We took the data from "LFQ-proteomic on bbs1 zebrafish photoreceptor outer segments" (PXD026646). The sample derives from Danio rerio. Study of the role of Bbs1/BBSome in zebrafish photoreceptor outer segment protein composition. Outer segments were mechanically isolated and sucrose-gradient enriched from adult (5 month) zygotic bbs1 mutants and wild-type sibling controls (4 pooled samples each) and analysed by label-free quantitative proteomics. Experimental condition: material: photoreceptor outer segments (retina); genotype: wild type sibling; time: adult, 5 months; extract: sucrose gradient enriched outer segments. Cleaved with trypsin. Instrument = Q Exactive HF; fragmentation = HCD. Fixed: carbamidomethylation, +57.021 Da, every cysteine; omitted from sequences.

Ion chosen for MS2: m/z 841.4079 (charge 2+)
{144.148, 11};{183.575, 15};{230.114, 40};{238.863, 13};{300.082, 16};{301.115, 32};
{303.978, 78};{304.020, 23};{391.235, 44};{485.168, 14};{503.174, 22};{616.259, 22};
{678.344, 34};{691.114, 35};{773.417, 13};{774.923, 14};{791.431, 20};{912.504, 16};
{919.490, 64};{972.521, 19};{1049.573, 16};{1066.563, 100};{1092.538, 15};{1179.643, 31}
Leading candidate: DSDGQIFGALASEPFK - 90%
Formula: C75H112N18O26 | Theoretical neutral mass: 1680.7995 Da | Error: +1.0 ppm | Bonds covered: 6 of 15 | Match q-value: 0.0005 | From protein: Oxidation resistance protein 1 (oxr1a, A0A8M9PD70) | Protein's organism: Danio rerio | Precursor neutral mass: 1680.801 Da
Identified fragments:
| m/z | ion |
|---|---|
| 391.24 | y3 |
| 678.34 | y6 |
| 791.43 | y7 |
| 919.49 | y9 |
| 1066.56 | y10 |
| 1179.64 | y11 |
| 503.17 | b5 |
| 616.26 | b6 |
| 773.42 | y7-H2O |
| 300.08 | b3-H2O |
| 485.17 | b5-H2O |
| 301.12 | int. DGQ |